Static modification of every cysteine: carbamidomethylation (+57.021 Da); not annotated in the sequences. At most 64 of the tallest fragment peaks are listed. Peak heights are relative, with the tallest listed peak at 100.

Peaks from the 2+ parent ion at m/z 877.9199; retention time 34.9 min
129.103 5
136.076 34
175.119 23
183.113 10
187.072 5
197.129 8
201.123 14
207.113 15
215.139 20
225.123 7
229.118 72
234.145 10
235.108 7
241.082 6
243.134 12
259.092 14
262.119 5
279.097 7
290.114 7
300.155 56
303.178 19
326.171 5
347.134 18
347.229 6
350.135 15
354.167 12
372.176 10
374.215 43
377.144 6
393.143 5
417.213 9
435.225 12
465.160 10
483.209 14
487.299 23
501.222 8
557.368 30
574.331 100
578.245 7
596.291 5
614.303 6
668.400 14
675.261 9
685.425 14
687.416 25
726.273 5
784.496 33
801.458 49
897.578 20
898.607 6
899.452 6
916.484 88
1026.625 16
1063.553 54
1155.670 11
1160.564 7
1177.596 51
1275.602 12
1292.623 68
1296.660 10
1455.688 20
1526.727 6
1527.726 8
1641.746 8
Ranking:
* IDAYDNFDNISLAQR - 0.99
Modified residues: none; Calculated mass: 1753.8271 Da; Intensity explained: 71%; Order not fixed by the main ion series: none
Interpreted peaks:
immonium Y	136.076
y1	175.119
int. DA	187.072
a2	201.123
int. AY-CO	207.113
b2	229.118
int. AY	235.108
int. NF	262.119
int. YD	279.097
b3	300.155
y2	303.178
int. DAY	350.135
y3	374.215
int. DNF	377.144
int. YDN	393.143
int. DAYD	465.160
y4	487.299
y5	574.331
b5	578.245
b6-NH3	675.261
y6	687.416
y7	801.458
y8-NH3	899.452
y8	916.484
y9	1063.553
y10-NH3	1160.564
y10	1177.596
y11-NH3	1275.602
y11	1292.623
y12	1455.688
y13	1526.727
y13 M+1	1527.726
y14	1641.746

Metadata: Sample organism: Homo sapiens. Fragmentation was done with HCD.